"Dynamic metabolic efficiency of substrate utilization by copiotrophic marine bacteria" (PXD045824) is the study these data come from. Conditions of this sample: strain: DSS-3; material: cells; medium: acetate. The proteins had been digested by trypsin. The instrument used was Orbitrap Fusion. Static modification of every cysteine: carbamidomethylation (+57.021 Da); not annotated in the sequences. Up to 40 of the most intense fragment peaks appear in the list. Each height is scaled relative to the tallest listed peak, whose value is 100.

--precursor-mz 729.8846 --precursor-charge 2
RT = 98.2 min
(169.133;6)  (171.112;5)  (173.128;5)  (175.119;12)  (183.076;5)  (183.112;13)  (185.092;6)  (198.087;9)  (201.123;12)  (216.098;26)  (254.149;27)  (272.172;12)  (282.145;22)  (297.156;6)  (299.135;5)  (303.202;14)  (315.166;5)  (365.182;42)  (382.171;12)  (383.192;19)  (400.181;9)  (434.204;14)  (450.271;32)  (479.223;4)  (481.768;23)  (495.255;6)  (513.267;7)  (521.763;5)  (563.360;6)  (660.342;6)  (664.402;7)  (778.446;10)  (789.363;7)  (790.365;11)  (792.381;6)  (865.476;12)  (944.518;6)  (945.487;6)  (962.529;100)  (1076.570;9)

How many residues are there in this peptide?
The peptide has 14 residues.

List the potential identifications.
[Gln->pyro-Glu]-QAVTNPSNTIFGVK (firm, 99%)

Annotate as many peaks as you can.
303.202 y3; 450.271 y4; 563.360 y5; 664.402 y6; 778.446 y7; 865.476 y8; 962.529 y9; 481.768 y9^2; 1076.570 y10; 183.076 b2; 282.145 b3; 383.192 b4; 944.518 y9-18; 365.182 b4-18; 479.223 b5-18; 254.149 a3; 171.112 internal AV; 173.128 internal VT-28; 183.112 internal VT-18; 185.092 internal PS; 198.087 internal TN-18; 201.123 internal VT; 216.098 internal TN; 297.156 internal VTN-18; 299.135 internal NPS; 315.166 internal VTN; 400.181 internal TNPS; 513.267 internal PSNTI

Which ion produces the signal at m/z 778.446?
The signal at m/z 778.446 is annotated y7: the last 7 residues (NTIFGVK), charge 1+.

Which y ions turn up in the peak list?
y3, y4, y5, y6, y7, y8, y9 and y10.

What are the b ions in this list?
b2, b3 and b4.

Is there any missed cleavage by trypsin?
No site was missed.